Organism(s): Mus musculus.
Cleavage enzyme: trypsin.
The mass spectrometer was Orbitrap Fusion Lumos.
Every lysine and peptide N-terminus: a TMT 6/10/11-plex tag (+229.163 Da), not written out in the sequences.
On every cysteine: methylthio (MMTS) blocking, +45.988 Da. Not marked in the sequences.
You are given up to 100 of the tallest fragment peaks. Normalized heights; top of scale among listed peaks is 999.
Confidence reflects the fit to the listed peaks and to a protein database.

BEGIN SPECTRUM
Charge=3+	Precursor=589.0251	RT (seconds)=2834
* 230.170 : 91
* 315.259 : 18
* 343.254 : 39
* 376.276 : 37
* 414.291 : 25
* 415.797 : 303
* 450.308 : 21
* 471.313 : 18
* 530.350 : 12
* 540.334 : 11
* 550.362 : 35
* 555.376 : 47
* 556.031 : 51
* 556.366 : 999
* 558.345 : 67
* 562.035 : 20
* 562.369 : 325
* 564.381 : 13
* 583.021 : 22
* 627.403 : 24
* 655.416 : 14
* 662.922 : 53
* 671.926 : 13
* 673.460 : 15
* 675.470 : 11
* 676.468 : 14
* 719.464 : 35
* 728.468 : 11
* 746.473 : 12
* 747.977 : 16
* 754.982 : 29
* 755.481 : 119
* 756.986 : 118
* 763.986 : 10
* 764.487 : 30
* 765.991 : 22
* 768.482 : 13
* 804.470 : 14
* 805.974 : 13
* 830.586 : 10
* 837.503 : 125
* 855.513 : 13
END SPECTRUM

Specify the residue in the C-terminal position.
K, that is, lysine.

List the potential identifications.
LAGSPLS[+79.9663]PKK
Estimated probability: 99%
Alternative assignments: none

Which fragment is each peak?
[(230.170, "whole tag"), (315.259, "a1"), (343.254, "b1"), (376.276, "y1"), (414.291, "b2"), (415.797, "y3++"), (450.308, "y4-H3PO4++"), (471.313, "b3"), (530.350, "a4"), (540.334, "b4-H2O"), (555.376, "y6-H3PO4++"), (556.366, "precursor-H3PO4+++"), (558.345, "b4"), (583.021, "precursor-H2O+++"), (627.403, "y8-H3PO4++"), (662.922, "y9-H3PO4++"), (768.482, "b6"), (830.586, "y3"), (837.503, "b7-H3PO4")]

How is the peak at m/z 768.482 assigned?
The ion observed at m/z 768.482 is b6. It represents the first 6 residues (LAGSPL), charge 1+.

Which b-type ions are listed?
b1, b2, b3, b4 and b6.

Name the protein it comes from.
Nascent polypeptide-associated complex subunit alpha, muscle-specific form (Naca, P70670), residues 1171 to 1180.

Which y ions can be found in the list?
y1 and y3.